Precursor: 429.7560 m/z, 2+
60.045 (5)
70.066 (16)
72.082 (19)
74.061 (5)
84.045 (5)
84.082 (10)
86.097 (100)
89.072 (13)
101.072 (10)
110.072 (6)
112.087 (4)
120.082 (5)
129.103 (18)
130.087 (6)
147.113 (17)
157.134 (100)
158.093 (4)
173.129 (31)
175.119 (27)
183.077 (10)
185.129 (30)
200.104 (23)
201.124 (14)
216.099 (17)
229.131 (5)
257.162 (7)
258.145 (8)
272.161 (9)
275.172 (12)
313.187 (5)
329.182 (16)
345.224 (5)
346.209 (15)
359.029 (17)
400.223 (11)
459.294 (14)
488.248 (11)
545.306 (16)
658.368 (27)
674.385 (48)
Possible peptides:
1. ALSQLAQK, secure
Modifications: none
Precursor error: +0.4 ppm
Explained intensity: 73%
Bonds covered: 6 of 7
From protein: Malate dehydrogenase (mdh1, A0ABY3Z0G5)
Protein positions: 164-171
Fragment ions:
147.113	y1
275.172	y2
346.209	y3
459.294	y4
674.385	y6
185.129	b2
272.161	b3
400.223	b4
129.103	y1-H2O
130.087	y1-NH3
257.162	y2-H2O
258.145	y2-NH3
329.182	y3-NH3
157.134	a2
173.129	internal-LS-CO
200.104	internal-AQ
201.124	internal-LS
216.099	internal-SQ
313.187	internal-QLA
60.045	imm. S
84.045	imm. Q-NH3
84.082	imm. K-NH3
86.097	imm. L/I
101.072	imm. Q

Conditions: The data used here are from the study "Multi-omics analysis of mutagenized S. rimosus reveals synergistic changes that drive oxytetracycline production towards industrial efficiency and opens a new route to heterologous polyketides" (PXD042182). The analysed material came from Streptomyces rimosus subsp. rimosus. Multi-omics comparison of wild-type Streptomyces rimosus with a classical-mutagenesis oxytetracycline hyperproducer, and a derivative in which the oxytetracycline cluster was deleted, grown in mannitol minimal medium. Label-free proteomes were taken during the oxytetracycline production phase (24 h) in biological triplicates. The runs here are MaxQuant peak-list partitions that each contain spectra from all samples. Sample conditions: material: cells. The protease here was trypsin. Spectra from Q Exactive HF. Peaks come from MaxQuant's processed lists, in which most multiply charged fragments are given as 1+.